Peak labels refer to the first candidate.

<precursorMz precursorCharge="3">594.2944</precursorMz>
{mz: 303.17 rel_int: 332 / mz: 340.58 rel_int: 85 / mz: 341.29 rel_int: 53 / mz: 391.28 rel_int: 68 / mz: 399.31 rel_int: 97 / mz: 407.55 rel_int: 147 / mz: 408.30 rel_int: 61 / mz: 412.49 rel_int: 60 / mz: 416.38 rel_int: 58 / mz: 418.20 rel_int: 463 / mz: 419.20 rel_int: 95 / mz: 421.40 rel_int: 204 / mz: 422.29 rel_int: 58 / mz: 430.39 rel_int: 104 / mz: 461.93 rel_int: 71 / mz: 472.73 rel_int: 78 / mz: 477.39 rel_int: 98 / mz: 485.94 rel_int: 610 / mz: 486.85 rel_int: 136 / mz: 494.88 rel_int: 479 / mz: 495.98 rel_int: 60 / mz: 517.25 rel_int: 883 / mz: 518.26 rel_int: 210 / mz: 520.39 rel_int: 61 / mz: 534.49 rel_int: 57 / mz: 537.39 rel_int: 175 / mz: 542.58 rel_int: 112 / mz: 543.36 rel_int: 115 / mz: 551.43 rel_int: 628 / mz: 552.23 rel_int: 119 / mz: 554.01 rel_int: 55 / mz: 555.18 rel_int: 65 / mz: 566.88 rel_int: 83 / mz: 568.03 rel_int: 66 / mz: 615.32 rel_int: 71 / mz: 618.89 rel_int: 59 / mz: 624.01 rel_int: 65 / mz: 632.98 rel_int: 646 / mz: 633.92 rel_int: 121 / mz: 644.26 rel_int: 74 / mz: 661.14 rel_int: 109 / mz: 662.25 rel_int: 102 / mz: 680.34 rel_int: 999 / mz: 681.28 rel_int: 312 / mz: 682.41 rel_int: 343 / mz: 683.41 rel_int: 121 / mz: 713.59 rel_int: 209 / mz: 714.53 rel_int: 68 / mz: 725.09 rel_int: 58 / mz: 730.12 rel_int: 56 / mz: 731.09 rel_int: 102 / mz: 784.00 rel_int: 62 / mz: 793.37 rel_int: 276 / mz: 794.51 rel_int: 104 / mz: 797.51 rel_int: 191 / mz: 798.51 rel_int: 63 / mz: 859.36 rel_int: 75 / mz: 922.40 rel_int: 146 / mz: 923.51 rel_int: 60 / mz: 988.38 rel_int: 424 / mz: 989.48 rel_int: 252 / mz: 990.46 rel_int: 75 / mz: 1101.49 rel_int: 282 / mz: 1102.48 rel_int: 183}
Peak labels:
y2 +QR 303.17
y3 +D 418.20
y4 +V 517.25
y5 +Y 680.34
y5++ 340.58
y6 +I 793.37
y7 +E 922.40
y7++ 461.93
b5 661.14
b7 +PT 859.36
b7++ 430.39
b8 +E 988.38
b8++ 494.88
b9 +I 1101.49
b9++ 551.43
b10++ +Y 632.98
b11++ +V 682.41
b5-NH3 644.26
b7-H2O++ 421.40
b8-H2O++ 485.94
y3 M+1 419.20
y4 M+1 518.26
y5 M+1 681.28
y6 M+1 794.51
y7 M+1 923.51
b8 M+1 989.48
b9 M+1 1102.48
ID: [+26.0157]-KFMNNPTEIYVDQR
Confidence: low, 50%
Could also be: nothing close
Measured neutral mass: 1779.861 Da

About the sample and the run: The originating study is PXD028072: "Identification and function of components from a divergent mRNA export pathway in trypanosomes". The sample was taken from Trypanosoma cruzi Dm28c. The study looks for protein interactors of the mRNA export factors TcSub2 and TceIF4AIII in Trypanosoma cruzi, to find new parts of the trypanosome mRNA maturation and export machinery. Each bait purification is paired with a wild-type control purification. Recorded for this sample: strain: Dm28c; treatment: pull-down bait TcSub2. The protease here was trypsin. Analysis was carried out on LTQ Orbitrap XL ETD. Fragment m/z values are accurate only to about 0.5.